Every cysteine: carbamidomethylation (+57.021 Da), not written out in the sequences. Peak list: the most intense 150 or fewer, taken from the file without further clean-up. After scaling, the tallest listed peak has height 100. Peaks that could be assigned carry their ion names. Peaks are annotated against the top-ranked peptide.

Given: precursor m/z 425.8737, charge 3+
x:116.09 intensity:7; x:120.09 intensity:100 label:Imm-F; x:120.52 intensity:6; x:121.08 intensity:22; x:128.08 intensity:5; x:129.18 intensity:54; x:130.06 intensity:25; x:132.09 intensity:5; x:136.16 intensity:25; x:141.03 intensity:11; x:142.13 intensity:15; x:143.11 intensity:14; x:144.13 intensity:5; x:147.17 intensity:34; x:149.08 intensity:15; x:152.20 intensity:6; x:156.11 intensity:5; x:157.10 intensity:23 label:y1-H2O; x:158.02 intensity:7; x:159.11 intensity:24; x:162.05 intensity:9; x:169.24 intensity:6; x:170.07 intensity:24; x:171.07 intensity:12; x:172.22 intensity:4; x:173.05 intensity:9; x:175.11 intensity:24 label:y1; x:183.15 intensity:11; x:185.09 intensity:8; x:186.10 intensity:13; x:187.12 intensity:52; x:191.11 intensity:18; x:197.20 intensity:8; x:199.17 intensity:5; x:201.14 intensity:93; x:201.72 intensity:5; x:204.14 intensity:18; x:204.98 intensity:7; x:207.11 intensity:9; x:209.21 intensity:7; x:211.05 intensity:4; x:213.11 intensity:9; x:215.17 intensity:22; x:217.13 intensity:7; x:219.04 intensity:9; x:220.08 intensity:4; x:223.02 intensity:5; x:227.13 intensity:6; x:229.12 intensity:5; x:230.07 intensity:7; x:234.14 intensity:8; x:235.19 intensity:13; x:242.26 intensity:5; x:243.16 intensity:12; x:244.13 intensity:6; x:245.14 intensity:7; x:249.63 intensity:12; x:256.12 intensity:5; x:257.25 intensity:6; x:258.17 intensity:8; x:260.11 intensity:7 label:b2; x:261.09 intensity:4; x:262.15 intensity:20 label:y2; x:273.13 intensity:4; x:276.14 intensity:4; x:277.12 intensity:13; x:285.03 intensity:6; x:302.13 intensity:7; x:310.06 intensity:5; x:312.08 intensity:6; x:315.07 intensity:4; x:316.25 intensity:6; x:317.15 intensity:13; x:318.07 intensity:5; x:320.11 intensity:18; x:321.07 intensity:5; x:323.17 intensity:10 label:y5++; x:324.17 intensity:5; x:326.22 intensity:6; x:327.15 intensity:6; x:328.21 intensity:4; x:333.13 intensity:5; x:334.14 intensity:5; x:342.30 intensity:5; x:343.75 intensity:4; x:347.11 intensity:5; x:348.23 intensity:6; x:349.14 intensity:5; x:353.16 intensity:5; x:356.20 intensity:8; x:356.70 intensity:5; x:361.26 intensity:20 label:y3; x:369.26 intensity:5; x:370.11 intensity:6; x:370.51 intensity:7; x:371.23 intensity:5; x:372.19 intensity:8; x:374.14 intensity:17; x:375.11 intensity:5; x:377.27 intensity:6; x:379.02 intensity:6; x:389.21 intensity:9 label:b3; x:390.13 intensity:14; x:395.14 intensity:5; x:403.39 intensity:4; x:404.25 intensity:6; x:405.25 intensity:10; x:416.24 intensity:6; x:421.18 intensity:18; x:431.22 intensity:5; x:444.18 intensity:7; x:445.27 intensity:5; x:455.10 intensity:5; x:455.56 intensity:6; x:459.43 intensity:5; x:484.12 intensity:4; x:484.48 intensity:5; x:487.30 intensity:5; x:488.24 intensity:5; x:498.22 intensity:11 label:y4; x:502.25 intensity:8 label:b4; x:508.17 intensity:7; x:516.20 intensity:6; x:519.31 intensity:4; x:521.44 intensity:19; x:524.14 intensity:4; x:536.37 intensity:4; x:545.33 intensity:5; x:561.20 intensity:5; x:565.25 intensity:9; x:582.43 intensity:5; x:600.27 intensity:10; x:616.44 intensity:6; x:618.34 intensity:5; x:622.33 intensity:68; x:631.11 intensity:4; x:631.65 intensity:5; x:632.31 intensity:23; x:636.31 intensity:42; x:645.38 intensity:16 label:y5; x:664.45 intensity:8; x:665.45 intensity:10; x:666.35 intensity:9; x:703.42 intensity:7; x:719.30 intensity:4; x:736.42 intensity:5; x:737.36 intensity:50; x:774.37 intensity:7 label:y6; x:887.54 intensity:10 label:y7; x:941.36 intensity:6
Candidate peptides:
- MQELEFHVSR: secure, 99%
Chemical formula: C55H86N16O17S
Bond coverage: 8 of 9
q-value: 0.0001
Protein's organism: Prymnesium parvum
Precursor neutral mass: 1274.599 Da

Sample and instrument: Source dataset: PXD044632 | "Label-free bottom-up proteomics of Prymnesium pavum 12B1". The sample is from Prymnesium parvum. Sample details: strain: 12B1; material: lyophilized cell pellet; extract: tryptic peptides (urea/SDS lysate). Proteolysis: trypsin. The fragmentation method was HCD, and the measurements were made on Orbitrap Fusion. The fragment scans are low resolution (about ±0.5 m/z).